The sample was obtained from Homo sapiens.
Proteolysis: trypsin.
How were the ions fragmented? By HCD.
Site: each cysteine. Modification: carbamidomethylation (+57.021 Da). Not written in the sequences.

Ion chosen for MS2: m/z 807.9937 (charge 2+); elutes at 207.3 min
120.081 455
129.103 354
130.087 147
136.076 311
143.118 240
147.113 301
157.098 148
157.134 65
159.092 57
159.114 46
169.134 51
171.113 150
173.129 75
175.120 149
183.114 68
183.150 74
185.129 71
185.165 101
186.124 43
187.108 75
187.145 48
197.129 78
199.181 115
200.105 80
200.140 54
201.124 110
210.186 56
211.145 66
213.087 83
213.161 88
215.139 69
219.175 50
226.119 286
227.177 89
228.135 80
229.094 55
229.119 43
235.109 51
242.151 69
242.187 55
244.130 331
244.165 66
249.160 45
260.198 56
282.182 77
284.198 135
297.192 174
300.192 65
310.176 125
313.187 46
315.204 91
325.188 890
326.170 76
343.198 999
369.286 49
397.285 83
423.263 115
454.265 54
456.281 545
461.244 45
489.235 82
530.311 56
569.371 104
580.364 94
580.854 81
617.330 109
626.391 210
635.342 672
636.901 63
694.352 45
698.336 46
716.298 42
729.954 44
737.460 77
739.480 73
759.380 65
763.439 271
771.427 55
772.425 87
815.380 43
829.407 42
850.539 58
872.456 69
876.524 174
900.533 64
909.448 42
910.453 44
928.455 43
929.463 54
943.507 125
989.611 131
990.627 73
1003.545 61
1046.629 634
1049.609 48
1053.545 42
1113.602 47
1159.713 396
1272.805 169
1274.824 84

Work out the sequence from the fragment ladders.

The neutral mass is 1613.973 Da for the 2+ precursor at m/z 807.9937.

y ions, from the C-terminus, starting at water plus a proton (19.018):
y1 147.113: +128.095 = K
y2 310.176: +163.063 = Y
y3 423.263: +113.087 = L/I
y5 635.342: +212.079 = a gap that could be D + P
y6 763.439: +128.097 = K
y7 876.524: +113.085 = L/I
y8 989.611: +113.087 = L/I
y9 1046.629: +57.018 = G
y10 1159.713: +113.084 = L/I
y11 1272.805: +113.092 = L/I
Gap between the last y ion and the whole peptide (MH+): 342.18 = a gap that could be R + W

In the b series, reading runs from the N-terminus and begins at a proton (1.007):
b ion 157.098: +156.091 = a gap that could be R, or G + V
b ion 244.130: +87.032 = S
b ion 343.198: +99.068 = V
b ion 456.281: +113.083 = L/I
b ion 569.371: +113.090 = L/I
b ion 626.391: +57.020 = G
b ion 739.480: +113.089 = L/I

These steps get as far as [156.091 Da]SVLLGLLK[212.079 Da]LYK, leaving the gaps open. Any L could be I.

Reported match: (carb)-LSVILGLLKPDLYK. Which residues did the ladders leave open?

- (carb)-L: calculated 156.090, observed 156.091
- PD: calculated 212.080, observed 212.079
Peptide mass: 1613.976 Da (calculated).

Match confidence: almost certain, 99%
Fragment annotation: b3 343.198 | b3-H2O 325.188 | y5 635.342 | y9 1046.629 | b4 456.281 | y10 1159.713 | a1 129.103 | b2 244.130 | imm. Y 136.076 | y1 147.113 | b2-H2O 226.119 | y6 763.439 | internal LG-CO 143.118 | b6 626.391 | y7 876.524 | y11 1272.805 | internal LG 171.113 | b1 157.098 | y1-NH3 130.087 | internal ILG 284.198 | y8 989.611 | y2 310.176 | internal IL-CO 199.181 | y3 423.263 | internal DL-CO 201.124 | y5-H2O 617.330 | b5 569.371 | internal VI-CO 185.165 | y10(2+) 580.364 | a3 315.204 | internal IL 227.177 | internal VI 213.161 | internal PD 213.087 | internal ILGL 397.285 | internal PDLY 489.235 | internal SVI-H2O 282.182 | internal PDL 326.170 | internal SV 187.108 | b7 739.480 | internal SVI 300.192 | y11(2+) 636.901 | internal LK 242.187 | internal LKPD 454.265 | internal SV-CO 159.114 | y13(2+) 729.954 | internal DL 229.119